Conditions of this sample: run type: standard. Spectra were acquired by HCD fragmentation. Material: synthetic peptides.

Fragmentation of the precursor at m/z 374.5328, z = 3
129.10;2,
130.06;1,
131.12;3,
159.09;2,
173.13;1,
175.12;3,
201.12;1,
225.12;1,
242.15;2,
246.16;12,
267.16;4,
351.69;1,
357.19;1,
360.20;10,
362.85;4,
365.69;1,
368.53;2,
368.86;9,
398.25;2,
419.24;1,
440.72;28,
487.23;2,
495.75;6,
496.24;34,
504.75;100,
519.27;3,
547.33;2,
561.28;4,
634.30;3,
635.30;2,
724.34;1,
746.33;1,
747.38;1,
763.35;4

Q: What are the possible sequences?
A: LQRYWEAR (prob. 99%)

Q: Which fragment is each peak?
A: 504.75 y7++, 496.24 y7-NH3++, 440.72 y6++, 246.16 y2, 368.86 parent-NH3+++, 495.75 y7-H2O++, 561.28 y4, 175.12 y1, 242.15 b2, 635.30 int RYWE, 368.53 parent-H2O+++, 159.09 immonium W, 398.25 b3, 365.69 b5-NH3++, 724.34 y5, 357.19 y3-H2O, 225.12 b2-NH3

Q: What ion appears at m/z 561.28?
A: m/z 561.28 is labelled y4, which refers to the last 4 residues (WEAR), charge 1+.

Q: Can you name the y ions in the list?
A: y1, y2, y4, y5, y6 and y7.

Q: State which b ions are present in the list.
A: b2 and b3.